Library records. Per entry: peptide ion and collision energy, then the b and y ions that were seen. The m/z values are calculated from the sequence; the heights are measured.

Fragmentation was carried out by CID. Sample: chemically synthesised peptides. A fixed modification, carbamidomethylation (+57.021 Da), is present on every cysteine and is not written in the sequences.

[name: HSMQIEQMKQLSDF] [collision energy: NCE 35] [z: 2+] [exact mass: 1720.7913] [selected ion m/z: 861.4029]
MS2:
281.113 3 (y2)
356.139 3 (b3)
368.145 2 (y3)
427.695 4 (b7++)
481.229 6 (y4)
484.197 10 (b4)
493.215 1 (b8++)
557.263 4 (b9++)
563.266 1 (y9++)
597.281 23 (b5)
609.288 17 (y5)
621.292 16 (b10++)
677.834 24 (b11++)
721.350 24 (b12++)
726.324 34 (b6)
737.383 27 (y6)
749.357 5 (y12++)
778.863 100 (b13++)
792.873 3 (y13++)
854.383 10 (b7)
868.423 1 (y7)
985.423 39 (b8)
996.482 11 (y8)
1113.518 26 (b9)
1125.525 17 (y9)
1238.609 7 (y10)
1241.577 6 (b10)
1354.661 5 (b11)
1366.667 4 (y11)
1441.693 1 (b12)
1497.708 11 (y12)
1584.740 4 (y13)

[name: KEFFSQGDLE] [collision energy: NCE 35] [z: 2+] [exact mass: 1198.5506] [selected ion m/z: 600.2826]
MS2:
258.145 7 (b2)
261.145 22 (y2)
320.160 1 (b5++)
376.171 2 (y3)
384.190 1 (b6++)
405.213 25 (b3)
412.701 1 (b7++)
433.193 16 (y4)
470.214 8 (b8++)
526.756 41 (b9++)
552.282 75 (b4)
561.251 18 (y5)
639.314 22 (b5)
648.284 65 (y6)
767.372 48 (b6)
795.352 26 (y7)
824.394 8 (b7)
939.421 58 (b8)
942.420 12 (y8)
1052.505 100 (b9)
1071.463 1 (y9)

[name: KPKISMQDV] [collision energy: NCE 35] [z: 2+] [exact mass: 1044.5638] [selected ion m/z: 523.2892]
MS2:
226.155 5 (b2)
233.113 8 (y2)
234.171 1 (b4++)
277.687 1 (b5++)
343.207 5 (b6++)
354.250 1 (b3)
361.172 2 (y3)
407.236 7 (b7++)
410.715 1 (y7++)
459.242 5 (y8++)
464.750 100 (b8++)
467.334 11 (b4)
492.212 12 (y4)
554.366 1 (b5)
579.244 3 (y5)
685.407 7 (b6)
692.328 2 (y6)
813.465 13 (b7)
820.423 6 (y7)
917.476 12 (y8)
928.492 3 (b8)

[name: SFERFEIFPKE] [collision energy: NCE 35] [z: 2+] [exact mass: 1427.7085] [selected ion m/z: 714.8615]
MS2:
235.108 1 (b2)
276.155 5 (y2)
317.184 1 (y5++)
334.164 1 (b5++)
364.150 1 (b3)
373.208 33 (y3)
455.227 1 (b7++)
455.239 1 (y7++)
520.251 14 (b4)
520.277 14 (y4)
528.761 1 (b8++)
533.290 4 (y8++)
577.287 2 (b9++)
597.811 1 (y9++)
633.361 6 (y5)
641.335 3 (b10++)
667.320 2 (b5)
671.346 1 (y10++)
762.403 1 (y6)
796.362 13 (b6)
909.446 27 (b7)
909.472 27 (y7)
1056.515 100 (b8)
1065.573 1 (y8)
1153.568 1 (b9)
1194.615 1 (y9)
1281.663 1 (b10)

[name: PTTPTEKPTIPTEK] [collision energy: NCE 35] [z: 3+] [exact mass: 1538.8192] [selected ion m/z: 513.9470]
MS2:
147.113 1 (y1)
189.105 1 (y3++)
199.108 10 (b2)
276.155 1 (y2)
294.174 1 (y5++)
300.155 5 (b3)
377.203 1 (y3)
378.200 1 (b7++)
393.224 31 (y7++)
397.208 1 (b4)
426.727 1 (b8++)
457.271 7 (y8++)
474.256 18 (y4)
477.251 1 (b9++)
498.256 3 (b5)
521.793 1 (y9++)
533.793 1 (b10++)
572.316 5 (y10++)
582.319 1 (b11++)
587.340 4 (y5)
620.843 47 (y11++)
627.298 14 (b6)
632.843 1 (b12++)
671.367 100 (y12++)
688.388 7 (y6)
697.364 3 (b13++)
721.891 45 (y13++)
755.393 9 (b7)
785.440 39 (y7)
852.446 1 (b8)
913.535 1 (y8)
953.494 1 (b9)
1042.578 1 (y9)
1066.578 2 (b10)
1143.626 1 (y10)
1240.678 1 (y11)
1264.678 1 (b12)

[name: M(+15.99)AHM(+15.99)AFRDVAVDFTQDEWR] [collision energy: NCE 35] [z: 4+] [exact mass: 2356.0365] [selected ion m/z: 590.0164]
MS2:
175.119 3 (y1)
181.103 1 (y2++)
219.080 2 (b2)
252.091 1 (b4++)
293.132 1 (b7+++)
303.138 2 (y4++)
331.474 1 (b8+++)
356.139 2 (b3)
361.143 22 (b6++)
361.198 22 (y2)
364.497 1 (b9+++)
367.167 12 (y5++)
388.176 1 (b10+++)
417.691 20 (y6++)
421.199 1 (b11+++)
439.194 1 (b7++)
459.541 8 (b12+++)
490.241 18 (y3)
491.225 17 (y7++)
503.174 2 (b4)
508.564 18 (b13+++)
542.246 100 (b14+++)
546.242 6 (b9++)
546.262 6 (y13+++)
548.738 3 (y8++)
574.211 2 (b5)
581.760 88 (b10++)
605.268 54 (y4)
618.964 1 (y15+++)
631.294 20 (b11++)
667.976 1 (y16+++)
683.325 1 (y11++)
688.808 58 (b12++)
713.662 1 (y17+++)
728.316 18 (b18+++)
733.326 42 (y5)
737.341 1 (y18+++)
740.839 2 (y12++)
812.866 32 (b14++)
834.374 6 (y6)
876.895 2 (b15++)
877.381 5 (b7)
892.424 1 (y14++)
981.442 1 (y7)
992.408 1 (b8)
998.930 5 (b17++)
1001.460 1 (y16++)
1069.989 1 (y17++)
1091.476 1 (b9)
1091.970 1 (b18++)
1096.469 1 (y8)